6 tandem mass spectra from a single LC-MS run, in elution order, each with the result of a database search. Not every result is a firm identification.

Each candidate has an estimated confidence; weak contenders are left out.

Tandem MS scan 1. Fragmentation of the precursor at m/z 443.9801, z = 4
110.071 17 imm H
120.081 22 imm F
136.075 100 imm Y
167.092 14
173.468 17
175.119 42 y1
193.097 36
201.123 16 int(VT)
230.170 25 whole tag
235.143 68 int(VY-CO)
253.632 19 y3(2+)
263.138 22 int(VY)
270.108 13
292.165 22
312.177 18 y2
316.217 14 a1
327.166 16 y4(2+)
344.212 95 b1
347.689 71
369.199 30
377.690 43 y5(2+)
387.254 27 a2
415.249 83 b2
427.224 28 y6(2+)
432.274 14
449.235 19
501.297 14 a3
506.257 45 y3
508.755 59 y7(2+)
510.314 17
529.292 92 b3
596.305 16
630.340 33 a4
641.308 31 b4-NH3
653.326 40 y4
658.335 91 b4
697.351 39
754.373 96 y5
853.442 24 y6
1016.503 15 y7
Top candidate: (+229.16)-NANEVYVTFH(+57.02)HR 35% or (+229.16)-NANEVYVTFHH(+57.02)R 35%
Precursor neutral mass: 1771.891 Da

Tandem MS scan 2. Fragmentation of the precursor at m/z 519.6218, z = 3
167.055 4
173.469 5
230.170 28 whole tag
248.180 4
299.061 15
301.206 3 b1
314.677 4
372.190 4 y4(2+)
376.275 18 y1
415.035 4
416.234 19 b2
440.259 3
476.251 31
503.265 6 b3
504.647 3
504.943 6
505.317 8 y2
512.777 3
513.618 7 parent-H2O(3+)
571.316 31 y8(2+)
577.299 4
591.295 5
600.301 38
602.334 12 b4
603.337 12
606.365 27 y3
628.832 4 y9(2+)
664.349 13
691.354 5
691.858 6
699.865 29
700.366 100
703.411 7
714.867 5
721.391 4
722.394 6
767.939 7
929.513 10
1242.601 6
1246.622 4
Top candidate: (+229.16)-ADSVVLDTEK(+229.16) + a sodium ion in place of a proton (+21.982 Da) (site open) 90%
Precursor neutral mass: 1555.844 Da

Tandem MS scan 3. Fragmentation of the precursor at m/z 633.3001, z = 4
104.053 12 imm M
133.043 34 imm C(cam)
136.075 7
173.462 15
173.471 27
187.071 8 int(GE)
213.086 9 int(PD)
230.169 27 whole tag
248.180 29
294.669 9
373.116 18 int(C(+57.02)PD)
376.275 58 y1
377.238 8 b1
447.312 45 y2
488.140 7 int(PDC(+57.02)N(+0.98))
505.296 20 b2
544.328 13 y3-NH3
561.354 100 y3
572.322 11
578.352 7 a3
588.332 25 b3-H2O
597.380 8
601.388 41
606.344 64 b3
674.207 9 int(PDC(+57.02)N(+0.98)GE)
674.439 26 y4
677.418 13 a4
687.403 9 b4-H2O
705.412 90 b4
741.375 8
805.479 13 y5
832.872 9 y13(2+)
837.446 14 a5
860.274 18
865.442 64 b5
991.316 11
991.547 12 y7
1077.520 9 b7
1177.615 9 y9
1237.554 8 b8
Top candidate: (+229.16)-FQTVC(+57.02)PDC(+57.02)N(+0.98)GEGEMINAK(+229.16) with an M+1 precursor 90%
PTMs: a TMT 6/10/11-plex tag on the N-terminus, carbamidomethylation on C5, carbamidomethylation on C8, deamidation on N9 and a TMT 6/10/11-plex tag on K18
Elemental formula: C100[13C]8H171N25[15N]2O36S3
Monoisotopic mass: 2528.1751 Da
Bonds covered: 14 of 17
Precursor neutral mass: 2529.171 Da (M+1 peak)
Residues the ladder does not order: P6-D7, G10-E11, G12-E13

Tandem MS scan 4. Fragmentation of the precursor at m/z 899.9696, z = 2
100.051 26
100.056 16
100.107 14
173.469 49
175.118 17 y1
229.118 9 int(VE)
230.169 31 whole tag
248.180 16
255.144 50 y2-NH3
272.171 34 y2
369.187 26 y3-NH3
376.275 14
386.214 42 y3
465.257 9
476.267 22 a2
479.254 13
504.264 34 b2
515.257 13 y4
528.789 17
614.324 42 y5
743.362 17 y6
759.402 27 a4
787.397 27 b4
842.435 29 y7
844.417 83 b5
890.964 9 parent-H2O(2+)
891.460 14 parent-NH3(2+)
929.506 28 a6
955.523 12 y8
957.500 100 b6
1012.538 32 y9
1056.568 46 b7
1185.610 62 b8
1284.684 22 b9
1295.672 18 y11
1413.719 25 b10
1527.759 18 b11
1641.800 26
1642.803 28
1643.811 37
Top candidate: (+229.16)-Q(-17.03)YPWGIVEVENPR 75%
Precursor neutral mass: 1797.925 Da

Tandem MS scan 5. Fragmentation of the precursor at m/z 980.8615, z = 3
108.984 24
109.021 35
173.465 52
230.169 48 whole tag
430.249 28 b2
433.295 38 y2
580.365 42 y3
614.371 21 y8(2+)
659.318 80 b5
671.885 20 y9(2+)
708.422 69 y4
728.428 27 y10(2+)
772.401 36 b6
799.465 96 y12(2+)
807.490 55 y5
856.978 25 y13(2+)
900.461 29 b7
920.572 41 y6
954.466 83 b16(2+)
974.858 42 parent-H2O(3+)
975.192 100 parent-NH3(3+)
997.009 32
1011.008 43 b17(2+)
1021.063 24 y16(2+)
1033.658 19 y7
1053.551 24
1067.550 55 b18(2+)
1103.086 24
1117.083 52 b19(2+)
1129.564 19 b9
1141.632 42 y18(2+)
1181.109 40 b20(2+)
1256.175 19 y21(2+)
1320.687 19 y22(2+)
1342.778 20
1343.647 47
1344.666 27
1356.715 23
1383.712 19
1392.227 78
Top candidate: (+229.16)-AEGGDIQTQVDAALDH(+57.02)LLVQFGK(+229.16) 90%
PTMs: a TMT 6/10/11-plex tag on the N-terminus, carbamidomethylation on H16 and a TMT 6/10/11-plex tag on K23
Elemental formula: C124[13C]8H212N32[15N]2O41
Monoisotopic mass: 2939.5758 Da
Mass error: -4.5 ppm
Bonds covered: 17 of 22
Precursor neutral mass: 2939.563 Da
Residues the ladder does not order: G3-D5, T8-Q9, G22-K23

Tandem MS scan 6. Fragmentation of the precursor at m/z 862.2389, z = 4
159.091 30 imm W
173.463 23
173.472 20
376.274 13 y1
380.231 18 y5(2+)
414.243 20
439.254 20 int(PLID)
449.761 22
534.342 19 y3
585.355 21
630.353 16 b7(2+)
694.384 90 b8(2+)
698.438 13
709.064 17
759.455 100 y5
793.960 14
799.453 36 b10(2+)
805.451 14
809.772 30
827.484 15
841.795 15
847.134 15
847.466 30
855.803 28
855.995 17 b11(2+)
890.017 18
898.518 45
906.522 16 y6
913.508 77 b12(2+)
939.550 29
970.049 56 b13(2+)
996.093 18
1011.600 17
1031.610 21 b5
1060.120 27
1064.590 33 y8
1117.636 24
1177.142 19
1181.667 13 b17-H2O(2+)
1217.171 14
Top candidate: (+229.16)-K(+229.16)SDLEPMQPLIDLWAALGTFPQGTK(+229.16) with an M+2 precursor 99%
PTMs: a TMT 6/10/11-plex tag on the N-terminus, a TMT 6/10/11-plex tag on K1 and a TMT 6/10/11-plex tag on K25
Elemental formula: C150[13C]12H258N33[15N]3O43S
Monoisotopic mass: 3442.9143 Da
Bonds covered: 12 of 24
Precursor neutral mass: 3444.926 Da (M+2 peak)
Residues the ladder does not order: K1-E5, P6-M7, P9-L10, W14-L17, G18-T19, P21-Q22, G23-T24

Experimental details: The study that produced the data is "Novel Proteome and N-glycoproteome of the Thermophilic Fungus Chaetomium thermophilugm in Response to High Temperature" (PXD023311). The sample was obtained from Thermochaetoides thermophila. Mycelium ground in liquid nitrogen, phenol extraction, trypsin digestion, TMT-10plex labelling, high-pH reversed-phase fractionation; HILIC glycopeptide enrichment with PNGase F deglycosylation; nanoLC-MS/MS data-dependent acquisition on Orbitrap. The sample: strain: CGMCC 3.17990; material: mycelium; medium: CCM medium; time: 3 days growth; temperature: 30, 50 and 55 °C mixed in one TMT set; fraction: 7. The proteins were cleaved with trypsin. The measurements used Q Exactive Plus as the mass spectrometer and HCD for fragmentation.